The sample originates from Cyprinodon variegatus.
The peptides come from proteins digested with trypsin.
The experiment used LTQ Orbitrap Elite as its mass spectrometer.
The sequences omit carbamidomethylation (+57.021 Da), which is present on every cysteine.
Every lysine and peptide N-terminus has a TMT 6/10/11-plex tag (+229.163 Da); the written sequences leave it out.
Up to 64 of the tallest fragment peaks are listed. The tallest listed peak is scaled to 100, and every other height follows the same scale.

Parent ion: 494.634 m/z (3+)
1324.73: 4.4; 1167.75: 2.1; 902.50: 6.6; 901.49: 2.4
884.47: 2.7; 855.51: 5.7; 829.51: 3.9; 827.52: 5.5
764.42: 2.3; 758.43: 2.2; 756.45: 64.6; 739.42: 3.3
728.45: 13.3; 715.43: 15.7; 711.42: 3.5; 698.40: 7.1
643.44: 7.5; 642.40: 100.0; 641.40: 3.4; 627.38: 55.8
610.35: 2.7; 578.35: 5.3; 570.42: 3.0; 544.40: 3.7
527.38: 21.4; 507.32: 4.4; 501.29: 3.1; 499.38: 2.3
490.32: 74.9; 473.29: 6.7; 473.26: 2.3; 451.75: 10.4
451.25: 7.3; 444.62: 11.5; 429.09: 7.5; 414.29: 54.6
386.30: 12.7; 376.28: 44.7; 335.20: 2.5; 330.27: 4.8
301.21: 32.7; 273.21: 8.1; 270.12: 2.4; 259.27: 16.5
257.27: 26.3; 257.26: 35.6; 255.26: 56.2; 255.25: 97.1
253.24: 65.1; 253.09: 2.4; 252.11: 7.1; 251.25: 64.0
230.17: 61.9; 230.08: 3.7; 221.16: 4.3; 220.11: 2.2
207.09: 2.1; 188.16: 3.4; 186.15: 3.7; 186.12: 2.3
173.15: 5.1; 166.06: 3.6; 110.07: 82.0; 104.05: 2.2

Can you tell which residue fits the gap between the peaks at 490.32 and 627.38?
Observed difference: 137.06. Matching residue: histidine (H). Residue mass: 137.06.

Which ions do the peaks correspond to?
376.28: y1 +K
490.32: y2 +N
627.38: y3 +H
301.21: b1 +A
414.29: b2 +I
527.38: b3 +I
642.40: b4 +D
756.45: b5 +N
855.51: b6 +V
473.29: y2-NH3
610.35: y3-NH3
739.42: b5-NH3
273.21: a1
386.30: a2
499.38: a3
728.45: a5
827.52: a6
230.08: int DN
252.11: int HN
110.07: immonium H
230.17: cleaved tag

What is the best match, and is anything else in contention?
  AIIDNVHNK 99%

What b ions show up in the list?
b1, b2, b3, b4, b5 and b6.

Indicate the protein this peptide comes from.
Ethanolamine-phosphate phospho-lyase (A0A3Q2GM32), residues 123 to 131.

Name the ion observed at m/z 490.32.
At m/z 490.32: y2, corresponding to the last 2 residues (NK), charge 1+.